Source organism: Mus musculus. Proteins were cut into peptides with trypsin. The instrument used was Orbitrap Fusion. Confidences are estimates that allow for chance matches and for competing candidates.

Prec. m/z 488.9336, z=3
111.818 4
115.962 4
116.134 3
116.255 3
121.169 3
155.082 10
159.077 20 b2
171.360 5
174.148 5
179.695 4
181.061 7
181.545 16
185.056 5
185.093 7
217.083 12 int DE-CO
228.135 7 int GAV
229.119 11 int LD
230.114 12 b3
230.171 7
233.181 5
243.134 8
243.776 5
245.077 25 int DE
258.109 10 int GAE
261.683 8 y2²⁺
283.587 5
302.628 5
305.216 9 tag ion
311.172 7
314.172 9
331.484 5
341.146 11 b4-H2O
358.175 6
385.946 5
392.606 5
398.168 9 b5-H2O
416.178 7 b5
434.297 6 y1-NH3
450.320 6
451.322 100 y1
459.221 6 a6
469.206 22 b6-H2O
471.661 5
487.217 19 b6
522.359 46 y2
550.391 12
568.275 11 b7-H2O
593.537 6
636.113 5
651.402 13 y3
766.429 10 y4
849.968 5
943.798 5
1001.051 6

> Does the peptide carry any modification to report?
Yes. Modification list: a TMTpro tag on K12.

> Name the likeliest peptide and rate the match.
TGAEGAVLDEAK[+304.2071] [near certain, 99%]

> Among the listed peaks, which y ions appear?
y1, y2, y3 and y4.